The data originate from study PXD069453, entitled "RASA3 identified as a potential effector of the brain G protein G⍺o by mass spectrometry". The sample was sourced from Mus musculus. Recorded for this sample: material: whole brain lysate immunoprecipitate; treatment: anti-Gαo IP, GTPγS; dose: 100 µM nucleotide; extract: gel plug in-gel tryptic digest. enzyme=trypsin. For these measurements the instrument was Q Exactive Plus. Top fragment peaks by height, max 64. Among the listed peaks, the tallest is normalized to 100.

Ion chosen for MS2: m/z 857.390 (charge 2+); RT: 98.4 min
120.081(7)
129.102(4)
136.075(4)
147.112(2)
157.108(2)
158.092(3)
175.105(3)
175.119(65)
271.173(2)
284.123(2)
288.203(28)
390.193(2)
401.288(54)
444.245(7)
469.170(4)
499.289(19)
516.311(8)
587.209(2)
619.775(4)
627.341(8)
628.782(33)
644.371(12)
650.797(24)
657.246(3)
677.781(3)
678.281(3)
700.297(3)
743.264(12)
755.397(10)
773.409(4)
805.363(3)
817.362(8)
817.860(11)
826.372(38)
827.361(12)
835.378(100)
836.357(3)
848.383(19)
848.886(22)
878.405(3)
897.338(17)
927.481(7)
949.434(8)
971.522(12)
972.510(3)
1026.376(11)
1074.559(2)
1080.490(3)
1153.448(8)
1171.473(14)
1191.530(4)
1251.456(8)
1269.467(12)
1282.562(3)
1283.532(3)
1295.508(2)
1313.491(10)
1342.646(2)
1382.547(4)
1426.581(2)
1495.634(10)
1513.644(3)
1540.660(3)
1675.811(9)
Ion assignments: 175.119 y1 +R, 288.203 y2 +L, 401.288 y3 +I, 516.311 y4 +D, 644.371 y5 +Q, 773.409 y6 +E, 971.522 y8 +PT, 743.264 b7, 1313.491 b12, 1426.581 b13 +I, 157.108 y1-18, 158.092 y1-17, 271.173 y2-17, 499.289 y4-17, 627.341 y5-17, 755.397 y6-18, 848.383 p-18^2+, 848.886 p-17^2+, 136.075 imm. Y
Possible sequences:
1) IGAGDYQPTEQDILR and a calcium ion in place of two protons (+37.947 Da), position not fixed by the fragments	fairly high
Species: Mus musculus